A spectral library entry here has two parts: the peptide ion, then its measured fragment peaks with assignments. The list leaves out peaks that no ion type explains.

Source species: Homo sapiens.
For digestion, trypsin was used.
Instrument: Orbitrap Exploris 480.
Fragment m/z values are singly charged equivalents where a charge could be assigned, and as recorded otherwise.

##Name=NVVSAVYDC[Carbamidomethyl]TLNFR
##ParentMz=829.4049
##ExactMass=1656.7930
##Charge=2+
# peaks
120.0812(351) <immonium F>
136.0762(386) <immonium Y>
175.1193(198) <y1+>
186.1245(459) <a2+>
214.1187(714) <b2+>
313.1870(422) <b3+>
820.4024(331) <precursor-H2O++>
925.4290(331) <y7+>
1088.4828(1000) <y8+>
1187.5515(505) <y9+>
1258.6016(220) <y10+>
1345.6127(607) <y11+>
1444.6851(358) <y12+>
Confidence: 0.99

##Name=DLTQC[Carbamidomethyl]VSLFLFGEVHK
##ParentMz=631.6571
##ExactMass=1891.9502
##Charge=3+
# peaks
110.0713(120) <immonium H>
120.0808(710) <immonium F>
129.1021(79) <y1-H2O+>
130.0862(73) <y1-NH3+>
147.1132(83) <y1+>
201.1234(1000) <a2+>
229.1181(322) <b2+>
230.1137(222) <internal TQ>
232.1131(101) <internal C[Carbamidomethyl]V-CO>
260.1059(73) <internal C[Carbamidomethyl]V>
284.1693(194) <y2+>
312.1550(75) <b3-H2O+>
383.2358(70) <y3+>
415.2344(131) <y7++>
569.3002(455) <y5+>
716.3723(643) <y6+>
718.3700(265) <y12++>
829.4520(477) <y7+>
976.5259(276) <y8+>
1089.6221(84) <y9+>
1176.6414(493) <y10+>
1275.7068(99) <y11+>
Confidence: 0.99